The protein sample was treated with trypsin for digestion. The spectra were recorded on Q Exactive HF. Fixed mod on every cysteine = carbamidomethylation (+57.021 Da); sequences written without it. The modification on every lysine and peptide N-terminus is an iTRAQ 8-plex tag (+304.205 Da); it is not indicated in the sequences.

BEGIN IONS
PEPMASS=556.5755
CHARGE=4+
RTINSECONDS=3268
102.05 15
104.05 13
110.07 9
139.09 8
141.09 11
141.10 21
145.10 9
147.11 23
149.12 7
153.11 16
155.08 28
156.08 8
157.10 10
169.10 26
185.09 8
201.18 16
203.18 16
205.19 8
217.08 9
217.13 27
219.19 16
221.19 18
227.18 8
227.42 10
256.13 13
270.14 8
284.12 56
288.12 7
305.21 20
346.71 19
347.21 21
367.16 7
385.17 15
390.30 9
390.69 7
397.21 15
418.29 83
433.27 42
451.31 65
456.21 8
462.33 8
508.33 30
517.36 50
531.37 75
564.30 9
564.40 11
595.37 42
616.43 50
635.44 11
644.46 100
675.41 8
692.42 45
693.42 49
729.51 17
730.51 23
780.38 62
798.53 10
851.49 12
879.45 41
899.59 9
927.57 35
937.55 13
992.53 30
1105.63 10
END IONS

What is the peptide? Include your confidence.
QMTDVLLVPATDALK - 0.99

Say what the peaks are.
451.31 (y1+) | 780.38 (b4+) | 433.27 (b1+) | 879.45 (b5+) | 992.53 (b6+) | 104.05 (immonium M) | 635.44 (y3+) | 564.40 (y2+) | 1105.63 (b7+) | 564.30 (b2+)

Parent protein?
Nuclear pore complex protein Nup93 (NUP93, A0A8C2RNI1), residues 229 to 243.

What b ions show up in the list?
b1, b2, b4, b5, b6 and b7.

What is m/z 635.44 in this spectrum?
Assignment for m/z 635.44: y3+, i.e. the last 3 residues (ALK), charge 1+.

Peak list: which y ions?
y1, y2 and y3.